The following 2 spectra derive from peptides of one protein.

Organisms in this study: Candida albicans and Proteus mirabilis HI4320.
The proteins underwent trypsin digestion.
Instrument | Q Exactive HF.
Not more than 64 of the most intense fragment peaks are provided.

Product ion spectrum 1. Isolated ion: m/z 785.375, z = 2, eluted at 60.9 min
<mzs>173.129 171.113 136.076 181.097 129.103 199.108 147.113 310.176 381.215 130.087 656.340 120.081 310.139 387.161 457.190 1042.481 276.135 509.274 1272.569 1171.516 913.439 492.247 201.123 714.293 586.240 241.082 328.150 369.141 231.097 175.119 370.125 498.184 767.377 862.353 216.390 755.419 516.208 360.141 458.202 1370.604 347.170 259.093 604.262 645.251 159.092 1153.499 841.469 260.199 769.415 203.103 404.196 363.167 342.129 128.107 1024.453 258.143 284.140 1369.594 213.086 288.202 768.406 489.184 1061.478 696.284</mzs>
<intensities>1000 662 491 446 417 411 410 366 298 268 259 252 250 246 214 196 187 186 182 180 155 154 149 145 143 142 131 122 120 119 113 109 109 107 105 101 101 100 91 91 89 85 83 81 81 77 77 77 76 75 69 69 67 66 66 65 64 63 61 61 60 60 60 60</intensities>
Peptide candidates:
1. SLPTEEEQFQAYK	0.99
Peak labels:
| m/z | ion |
|---|---|
| 173.129 | a2 |
| 171.113 | int. PT-CO |
| 136.076 | imm(Y) |
| 181.097 | int. PT-H2O |
| 129.103 | y1-H2O |
| 199.108 | int. PT |
| 147.113 | y1 |
| 310.176 | y2 |
| 381.215 | y3 |
| 130.087 | y1-NH3 |
| 656.340 | y5 |
| 120.081 | imm(F) |
| 310.139 | int. PTE-H2O |
| 457.190 | int. PTEE |
| 1042.481 | y8 |
| 276.135 | int. QF |
| 509.274 | y4 |
| 1272.569 | y10 |
| 1171.516 | y9 |
| 913.439 | y7 |
| 492.247 | y4-NH3 |
| 201.123 | b2 |
| 714.293 | int. PTEEEQ |
| 241.082 | int. EE-H2O |
| 328.150 | int. PTE |
| 231.097 | int. TE |
| 767.377 | y6-NH3 |
| 360.141 | int. TEE |
| 347.170 | int. FQA |
| 259.093 | int. EE |
| 1153.499 | y9-H2O |
| 203.103 | int. TE-CO |
| 404.196 | int. QFQ |
| 363.167 | int. QAY |
| 342.129 | int. TEE-H2O |
| 213.086 | int. TE-H2O |
| 489.184 | int. TEEE |
| 1061.478 | b9 |

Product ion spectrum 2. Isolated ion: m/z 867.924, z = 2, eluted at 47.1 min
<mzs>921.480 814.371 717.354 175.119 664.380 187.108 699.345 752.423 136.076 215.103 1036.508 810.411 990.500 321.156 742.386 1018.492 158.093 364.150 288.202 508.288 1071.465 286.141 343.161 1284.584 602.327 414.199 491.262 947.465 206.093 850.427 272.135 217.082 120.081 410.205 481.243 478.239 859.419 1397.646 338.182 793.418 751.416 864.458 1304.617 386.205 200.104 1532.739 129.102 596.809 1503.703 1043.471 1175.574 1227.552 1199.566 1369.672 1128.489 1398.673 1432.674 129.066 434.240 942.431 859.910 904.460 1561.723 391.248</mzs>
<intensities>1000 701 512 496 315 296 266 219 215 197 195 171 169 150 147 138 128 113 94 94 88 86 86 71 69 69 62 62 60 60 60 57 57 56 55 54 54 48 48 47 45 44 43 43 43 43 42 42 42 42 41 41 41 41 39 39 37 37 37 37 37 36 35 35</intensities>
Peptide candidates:
1. DVAGAERN[Deamidated]GAEGVGLYR	0.99
Peak labels:
| m/z | ion |
|---|---|
| 921.480 | y9 |
| 814.371 | b8 |
| 175.119 | y1 |
| 664.380 | y6 |
| 187.108 | a2 |
| 699.345 | b7 |
| 136.076 | imm(Y) |
| 215.103 | b2 |
| 1036.508 | y10 |
| 810.411 | y16^2 |
| 321.156 | y2-NH3 |
| 1018.492 | y10-H2O |
| 158.093 | y1-NH3 |
| 508.288 | y4 |
| 1071.465 | b11 |
| 286.141 | b3 |
| 343.161 | b4 |
| 1284.584 | b14 |
| 414.199 | b5 |
| 491.262 | y4-NH3 |
| 272.135 | int. RN[Deamidated] |
| 859.419 | p-NH3^2 |
| 338.182 | y2 |
| 793.418 | y7 |
| 864.458 | y8 |
| 1304.617 | y12-NH3 |
| 386.205 | a5 |
| 200.104 | int. AGA |
| 596.809 | y11^2 |
| 1043.471 | a11 |
| 1175.574 | y11-NH3 |
| 1227.552 | b13 |
| 1199.566 | a13 |
| 1128.489 | b12 |
| 1432.674 | y14-NH3 |
| 129.066 | int. AG |
| 434.240 | y3-NH3 |
| 942.431 | b10 |
| 904.460 | y9-NH3 |

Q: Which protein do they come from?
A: Phosphoenolpyruvate-protein phosphotransferase (ptsI, B4EZR7, Proteus mirabilis).

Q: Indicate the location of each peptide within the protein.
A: DVAGAERNGAEGVGLYR (280-296), SLPTEEEQFQAYK (306-318).

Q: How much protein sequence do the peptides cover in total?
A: Coverage 5% (30/575 residues).